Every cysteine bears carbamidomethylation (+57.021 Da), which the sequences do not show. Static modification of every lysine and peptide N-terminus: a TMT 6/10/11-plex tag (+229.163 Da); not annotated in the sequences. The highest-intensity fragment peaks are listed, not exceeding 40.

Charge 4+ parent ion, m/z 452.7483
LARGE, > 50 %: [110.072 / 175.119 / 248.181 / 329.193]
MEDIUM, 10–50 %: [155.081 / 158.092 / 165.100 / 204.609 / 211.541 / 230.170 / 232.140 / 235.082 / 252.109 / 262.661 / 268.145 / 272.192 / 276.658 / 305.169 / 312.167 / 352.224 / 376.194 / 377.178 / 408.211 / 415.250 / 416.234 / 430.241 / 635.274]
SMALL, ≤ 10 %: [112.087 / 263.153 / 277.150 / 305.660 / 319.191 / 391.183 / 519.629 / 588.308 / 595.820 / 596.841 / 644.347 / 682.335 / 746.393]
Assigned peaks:
175.119  y_1
232.140  y_2
329.193  y_3
165.100  y_3++
430.241  y_4
588.308  y_6
319.191  b_3++
158.092  y_1-NH3
312.167  y_3-NH3
415.250  b_5-H2O++
155.081  internal PG
110.072  Imm-H
112.087  Imm-R-NH3
230.170  intact tag
Interpretation: NHRLPGSTGAGTTPGR
Confidence: good, 90%
Modified residues: only the fixed ones
Molecular formula: C72[13C]4H127N26[15N]O24
Precursor mass error: -0.6 ppm
Backbone bonds with an ion: 6 of 15
Species: Synechococcus elongatus
Observed mass: 1806.964 Da
Stretches of unproven order: N1-R3, L4-A10, G11-T12

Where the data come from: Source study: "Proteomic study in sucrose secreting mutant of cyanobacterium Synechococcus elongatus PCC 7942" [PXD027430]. Source organism: Synechococcus elongatus PCC 7942 = FACHB-805. Recorded for this sample: strain: PCC 7942. The proteins had been digested by trypsin. Mass spectrometer used: Q Exactive HF.